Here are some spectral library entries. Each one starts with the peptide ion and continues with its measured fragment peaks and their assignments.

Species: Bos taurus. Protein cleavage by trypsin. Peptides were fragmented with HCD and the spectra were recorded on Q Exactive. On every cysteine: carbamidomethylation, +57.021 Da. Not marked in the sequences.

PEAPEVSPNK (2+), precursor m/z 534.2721
1. [147.113, 48] [y1]
2. [157.061, 18]
3. [174.087, 36]
4. [199.108, 52] [a2]
5. [202.082, 28]
6. [216.099, 15]
7. [216.381, 17]
8. [223.155, 11]
9. [227.103, 100] [b2]
10. [251.150, 10]
11. [260.197, 16]
12. [298.140, 55] [b3]
13. [330.139, 11]
14. [338.184, 11]
15. [350.135, 12]
16. [358.208, 37] [y3]
17. [385.706, 15] [y7²⁺]
18. [423.262, 20]
19. [424.714, 12]
20. [445.247, 20]
21. [468.720, 11]
22. [517.230, 9]
23. [525.252, 14]
24. [525.746, 9]
25. [526.210, 10]
26. [544.310, 11] [y5]
27. [609.325, 62]
28. [668.340, 13]
29. [720.357, 20]
30. [738.367, 72]
31. [769.385, 38]
32. [770.404, 93] [y7]
33. [817.392, 10]
34. [841.441, 71] [y8]
35. [848.399, 19]
36. [849.399, 47]
37. [866.426, 29]
38. [953.462, 21] [y9-NH3]
39. [963.440, 42]
40. [970.486, 26] [y9]
Confidence: firm, 99%

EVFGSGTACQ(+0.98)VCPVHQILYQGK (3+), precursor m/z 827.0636
1. [183.113, 28]
2. [201.123, 100] [a2]
3. [204.134, 15] [y2]
4. [205.097, 14] [int(FG)]
5. [211.108, 18] [b2-H2O]
6. [229.118, 52] [b2]
7. [303.981, 16]
8. [327.130, 13]
9. [329.143, 12]
10. [358.176, 18] [b3-H2O]
11. [415.195, 12] [b4-H2O]
12. [440.214, 19]
13. [495.256, 22] [y4]
14. [608.340, 13] [y5]
15. [671.850, 24] [y11²⁺]
16. [677.323, 12]
17. [696.003, 11]
18. [721.402, 12]
19. [721.884, 13]
20. [739.350, 13]
21. [745.363, 14]
22. [751.360, 12]
23. [865.922, 37] [y14²⁺]
24. [896.491, 23]
25. [897.490, 43]
26. [901.439, 32] [y15²⁺]
27. [951.969, 18] [y16²⁺]
28. [980.475, 46] [y17²⁺]
29. [984.539, 27]
30. [1023.993, 24] [y18²⁺]
31. [1024.488, 34] [y18²⁺ iso1]
32. [1046.535, 13]
33. [1052.505, 47] [y19²⁺]
34. [1113.578, 18]
35. [1126.042, 35] [y20²⁺]
36. [1127.519, 15]
37. [1182.664, 35] [y10]
38. [1226.651, 17]
39. [1325.692, 14]
40. [1342.691, 21] [y11]
Confidence: good, 95%